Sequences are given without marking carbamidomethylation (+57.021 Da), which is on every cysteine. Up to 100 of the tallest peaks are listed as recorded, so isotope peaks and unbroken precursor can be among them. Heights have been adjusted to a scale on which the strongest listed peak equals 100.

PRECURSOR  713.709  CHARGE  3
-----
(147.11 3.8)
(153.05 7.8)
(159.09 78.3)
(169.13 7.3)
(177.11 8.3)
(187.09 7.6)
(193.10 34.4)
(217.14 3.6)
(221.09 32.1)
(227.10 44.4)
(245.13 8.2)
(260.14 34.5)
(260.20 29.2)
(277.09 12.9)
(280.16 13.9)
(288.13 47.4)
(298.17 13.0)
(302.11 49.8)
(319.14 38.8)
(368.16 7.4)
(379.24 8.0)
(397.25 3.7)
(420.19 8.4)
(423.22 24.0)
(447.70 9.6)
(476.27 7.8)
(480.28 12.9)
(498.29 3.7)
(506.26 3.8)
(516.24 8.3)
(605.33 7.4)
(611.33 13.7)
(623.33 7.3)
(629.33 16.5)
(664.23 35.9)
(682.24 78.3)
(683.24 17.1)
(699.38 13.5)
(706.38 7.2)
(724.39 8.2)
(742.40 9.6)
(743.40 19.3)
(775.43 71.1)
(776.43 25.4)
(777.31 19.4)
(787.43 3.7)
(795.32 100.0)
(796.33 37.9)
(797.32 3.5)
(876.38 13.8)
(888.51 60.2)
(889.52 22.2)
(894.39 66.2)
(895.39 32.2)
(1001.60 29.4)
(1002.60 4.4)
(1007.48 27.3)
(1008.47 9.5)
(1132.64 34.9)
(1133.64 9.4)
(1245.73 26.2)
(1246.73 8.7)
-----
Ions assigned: y1 +K = 147.11; y2 +L = 260.20; y4 +TD = 476.27; y7 +GNK = 775.43; y8 +I = 888.51; y9 +L = 1001.60; y10 +M = 1132.64; y11 +I = 1245.73; b6 = 682.24; b7 +I = 795.32; b8 +V = 894.39; b8 2+ = 447.70; b9 +I = 1007.48; b2-H2O = 277.09; b6-H2O = 664.23; b7-H2O = 777.31; b8-H2O = 876.38; internal IM-CO = 217.14; internal IM = 245.13; b6 iso1 = 683.24; y7 iso1 = 776.43; b7 iso1 = 796.33; b7 iso2 = 797.32; y8 iso1 = 889.52; b8 iso1 = 895.39; y9 iso1 = 1002.60; y10 iso1 = 1133.64; y11 iso1 = 1246.73
Peptide: [Acetyl]-DHADSNIVIMLIGNKTDLK
Estimated probability: 90%
Modified residues: acetylation on the N-terminus; Elemental formula: C92H155N25O31S; Theoretical neutral mass: 2138.1042 Da; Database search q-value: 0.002; Order not fixed by the main ion series: D1-N6, G13-K15, T16-D17

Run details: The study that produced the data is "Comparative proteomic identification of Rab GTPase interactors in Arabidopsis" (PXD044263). Sample origin: Arabidopsis thaliana. Sample conditions: strain: Col-0; material: roots; treatment: naphthyl acetic acid; dose: 5 µM; time: 3 days after treatment (17 days growth); medium: 0.3x Murashige and Skoog, 1% sucrose, liquid; extract: anti-GFP co-immunoprecipitation of crosslinked microsomes. Proteins were cut into peptides with trypsin. The instrument was Q Exactive.